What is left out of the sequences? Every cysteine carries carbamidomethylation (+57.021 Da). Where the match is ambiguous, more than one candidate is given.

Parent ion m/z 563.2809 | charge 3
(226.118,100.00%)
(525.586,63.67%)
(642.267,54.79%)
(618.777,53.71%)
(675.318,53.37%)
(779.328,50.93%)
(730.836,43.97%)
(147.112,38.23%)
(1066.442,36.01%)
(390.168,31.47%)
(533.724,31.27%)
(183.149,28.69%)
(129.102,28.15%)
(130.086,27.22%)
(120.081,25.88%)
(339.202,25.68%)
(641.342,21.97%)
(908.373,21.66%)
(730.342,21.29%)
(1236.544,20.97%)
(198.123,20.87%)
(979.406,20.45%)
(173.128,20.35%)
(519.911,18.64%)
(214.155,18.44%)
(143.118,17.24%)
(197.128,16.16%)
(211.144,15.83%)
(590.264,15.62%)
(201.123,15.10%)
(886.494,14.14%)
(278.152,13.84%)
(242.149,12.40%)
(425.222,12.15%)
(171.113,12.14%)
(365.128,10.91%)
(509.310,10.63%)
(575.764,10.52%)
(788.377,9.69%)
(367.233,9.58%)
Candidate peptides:
1. LPQLGLSAEHGCFMK	0.99
Mods: only the fixed ones | Source protein: Trehalose-phosphatase (TPS2, P31688) | Taxon: Saccharomyces cerevisiae | Neutral mass: 1686.821 Da | Residues the ladder does not order: G11-C12
Peak annotations: 120.081 [Imm-F], 129.102 [y1-H2O], 130.086 [y1-NH3], 143.118 [int(LG-CO)], 147.112 [y1], 171.113 [int(LG)], 173.128 [int(LS-CO)], 183.149 [a2], 198.123 [int(PQ-CO)], 201.123 [int(LS)], 211.144 [b2], 214.155 [int(QL-CO)], 226.118 [int(PQ)], 242.149 [int(QL)], 278.152 [y2], 339.202 [b3], 365.128 [int(GCF)], 390.168 [y6 2+], 425.222 [y3], 509.310 [b5], 525.586 [y14 3+], 533.724 [y9 2+], 590.264 [y10 2+], 618.777 [y11 2+], 642.267 [y5], 675.318 [y12 2+], 730.342 [y13-H2O 2+], 730.836 [y13-NH3 2+], 779.328 [y6], 908.373 [y7], 979.406 [y8], 1066.442 [y9], 1236.544 [y11]

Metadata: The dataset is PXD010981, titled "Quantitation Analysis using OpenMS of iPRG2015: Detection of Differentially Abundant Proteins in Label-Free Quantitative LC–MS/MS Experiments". The sample was obtained from Saccharomyces cerevisiae. Conditions of this sample: strain: S288c (ATCC 204508); material: tryptic digest of whole cells with spiked-in protein digests; spike-in mixture: sample 1. Proteolysis: trypsin. Peptides were fragmented with HCD and the spectra were recorded on Q Exactive.